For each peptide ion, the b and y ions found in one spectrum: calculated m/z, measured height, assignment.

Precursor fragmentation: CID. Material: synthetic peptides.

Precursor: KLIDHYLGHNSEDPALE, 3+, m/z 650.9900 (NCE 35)
<pre>
242.19(0.1) (b2)
261.14(4.1) (y2)
304.18(0.1) (b5++)
332.18(0.1) (y3)
355.27(0.2) (b3)
385.71(0.1) (b6++)
429.23(4.1) (y4)
442.26(0.3) (b7++)
470.30(0.5) (b4)
506.22(0.1) (y9++)
539.30(0.4) (b9++)
544.26(0.5) (y5)
591.28(0.2) (y11++)
596.32(0.9) (b10++)
607.36(0.6) (b5)
639.83(0.5) (b11++)
672.81(0.1) (y12++)
673.30(1.0) (y6)
704.35(1.2) (b12++)
741.34(0.3) (y13++)
760.34(0.1) (y7)
761.87(9.5) (b13++)
770.42(0.2) (b6)
798.85(0.1) (y14++)
810.39(1.7) (b14++)
845.91(95.9) (b15++)
855.39(0.3) (y15++)
874.38(0.2) (y8)
883.50(0.2) (b7)
902.45(100.0) (b16++)
911.93(0.9) (y16++)
940.53(0.1) (b8)
1011.44(0.1) (y9)
1068.46(0.1) (y10)
1077.58(0.1) (b9)
1181.54(0.1) (y11)
1191.63(0.1) (b10)
1344.61(0.1) (y12)
1407.70(0.1) (b12)
1522.73(0.1) (b13)
</pre>

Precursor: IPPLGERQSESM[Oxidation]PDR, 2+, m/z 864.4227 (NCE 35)
<pre>
290.15(5.8) (y2)
308.20(3.2) (b3)
382.23(0.3) (b7++)
387.20(17.5) (y3)
419.17(2.8) (y7++)
421.28(3.8) (b4)
446.26(0.4) (b8++)
478.30(3.8) (b5)
483.20(2.0) (y8++)
534.23(4.2) (y4)
554.29(1.8) (b10++)
561.25(25.5) (y9++)
597.81(0.9) (b11++)
607.34(18.6) (b6)
621.27(58.6) (y5)
625.78(4.4) (y10++)
654.29(6.5) (y11++)
671.33(2.2) (b12++)
710.83(1.8) (y12++)
750.31(29.8) (y6)
759.35(64.4) (y13++)
763.45(19.3) (b7)
777.37(3.6) (b14++)
807.88(11.4) (y14++)
837.34(20.4) (y7)
891.50(7.2) (b8)
965.40(10.2) (y8)
978.54(6.3) (b9)
1107.58(100.0) (b10)
1121.50(11.9) (y9)
1194.61(7.5) (b11)
1250.54(2.5) (y10)
1307.56(2.0) (y11)
1341.65(13.9) (b12)
1438.70(2.7) (b13)
1517.70(4.8) (y13)
1553.73(69.9) (b14)
</pre>

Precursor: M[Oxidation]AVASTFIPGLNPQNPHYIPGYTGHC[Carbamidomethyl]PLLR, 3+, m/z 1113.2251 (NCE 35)
<pre>
318.15(6.2) (b3)
389.19(6.3) (b4)
398.22(1.6) (y6++)
401.29(2.3) (y3)
476.22(4.9) (b5)
477.25(1.0) (y8++)
498.34(2.6) (y4)
558.78(4.4) (y9++)
577.27(10.3) (b6)
587.30(6.5) (y10++)
635.82(27.6) (y11++)
658.37(24.3) (y5)
692.36(10.9) (y12++)
724.33(9.8) (b7)
773.90(14.5) (y13++)
795.43(4.8) (y6)
837.42(32.7) (b8)
842.42(5.3) (y14++)
852.45(4.0) (y7)
890.95(28.6) (y15++)
896.45(7.2) (b17++)
934.47(4.1) (b9)
947.97(15.8) (y16++)
953.50(4.9) (y8)
977.98(11.3) (b18++)
991.49(10.0) (b10)
1012.00(8.1) (y17++)
1060.53(83.3) (y18++)
1083.05(25.3) (b20++)
1104.58(24.4) (b11)
1116.56(0.4) (y9)
1117.55(5.4) (y19++)
1173.58(7.9) (y10)
1174.09(7.9) (y20++)
1193.09(4.5) (b22++)
1202.60(20.5) (y21++)
1218.62(14.1) (b12)
1243.61(12.7) (b23++)
1270.64(42.1) (y11)
1272.12(19.5) (b24++)
1307.67(100.0) (y23++)
1315.67(2.8) (b13)
1340.65(6.9) (b25++)
1383.72(12.4) (y12)
1420.67(3.0) (b26++)
1431.73(50.2) (y25++)
1443.73(4.5) (b14)
1469.19(4.2) (b27++)
1475.25(34.3) (y26++)
1525.74(4.9) (b28++)
1546.78(6.7) (y13)
1557.77(5.9) (b15)
1560.30(14.0) (y28++)
1582.28(6.2) (b29++)
1595.82(2.8) (y29++)
1654.83(1.3) (b16)
1683.84(7.5) (y14)
1780.90(5.4) (y15)
1791.88(2.2) (b17)
1894.94(1.2) (y16)
</pre>

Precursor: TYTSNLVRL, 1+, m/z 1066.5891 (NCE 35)
<pre>
366.17(1.4) (b3)
387.27(8.9) (y3)
453.20(1.8) (b4)
500.36(6.5) (y4)
567.24(6.5) (b5)
614.40(9.1) (y5)
680.33(19.6) (b6)
701.43(16.4) (y6)
779.39(12.3) (b7)
802.48(8.2) (y7)
935.49(100.0) (b8)
965.54(16.6) (y8)
</pre>